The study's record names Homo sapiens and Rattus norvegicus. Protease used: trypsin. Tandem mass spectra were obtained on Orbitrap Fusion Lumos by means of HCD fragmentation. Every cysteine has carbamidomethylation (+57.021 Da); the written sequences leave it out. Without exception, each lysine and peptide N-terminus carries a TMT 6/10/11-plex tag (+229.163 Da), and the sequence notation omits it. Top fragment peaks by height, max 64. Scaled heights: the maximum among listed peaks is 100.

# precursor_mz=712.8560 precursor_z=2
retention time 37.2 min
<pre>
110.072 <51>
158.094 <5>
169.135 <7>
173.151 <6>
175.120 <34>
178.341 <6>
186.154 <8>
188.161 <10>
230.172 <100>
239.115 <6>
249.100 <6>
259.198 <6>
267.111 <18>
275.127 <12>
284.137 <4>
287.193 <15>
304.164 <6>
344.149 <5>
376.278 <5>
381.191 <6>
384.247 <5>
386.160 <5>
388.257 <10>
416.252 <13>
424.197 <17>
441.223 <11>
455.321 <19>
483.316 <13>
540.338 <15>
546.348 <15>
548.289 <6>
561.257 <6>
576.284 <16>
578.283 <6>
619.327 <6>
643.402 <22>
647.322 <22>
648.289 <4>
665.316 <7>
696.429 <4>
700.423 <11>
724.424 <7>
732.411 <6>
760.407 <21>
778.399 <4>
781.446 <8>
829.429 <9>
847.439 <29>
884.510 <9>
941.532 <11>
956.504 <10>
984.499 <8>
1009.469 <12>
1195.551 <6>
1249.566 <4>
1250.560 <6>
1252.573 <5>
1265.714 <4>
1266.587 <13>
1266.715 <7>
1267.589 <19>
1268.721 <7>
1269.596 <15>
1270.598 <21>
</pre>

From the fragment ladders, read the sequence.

Neutral precursor mass: 1423.697 Da, from m/z 712.8560 at charge 2+.

y series, reading in from the C-terminus, initial value water plus a proton (19.018):
y1 175.120: +156.102 = R
y2 304.164: +129.044 = E
y3 441.223: +137.059 = H
y4 578.283: +137.060 = H
y5 665.316: +87.033 = S
y6 778.399: +113.083 = L/I
y8 1009.469: +231.070 = a gap consistent with A + C(+57.02)
MH+ - last y ion: 415.24 = W with the terminal +229.16

Reading the b ions from the N-terminus, with a proton (1.007) as the start:
b1 416.252: +415.245 = W with the terminal +229.16
b2 576.284: +160.032 = C(+57.02)
b3 647.322: +71.038 = A
b4 760.407: +113.085 = L/I
b5 847.439: +87.032 = S
b6 984.499: +137.060 = H
Step from the last b ion to MH+ less water: 422.20 = an unassigned stretch

The peptide comes out as WCALSHHER, calculated mass 1423.698 Da. Telling L from I takes more than these masses.

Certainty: 99%
Interpreted peaks: 110.072 immonium H | 158.094 y1-NH3 | 175.120 y1 | 230.172 cleaved tag | 304.164 y2 | 381.191 y6-NH3²⁺ | 388.257 a1 | 416.252 b1 | 424.197 y3-NH3 | 441.223 y3 | 548.289 a2 | 561.257 y4-NH3 | 576.284 b2 | 578.283 y4 | 619.327 a3 | 647.322 b3 | 648.289 y5-NH3 | 665.316 y5 | 732.411 a4 | 760.407 b4 | 778.399 y6 | 829.429 b5-H2O | 847.439 b5 | 956.504 a6 | 984.499 b6 | 1009.469 y8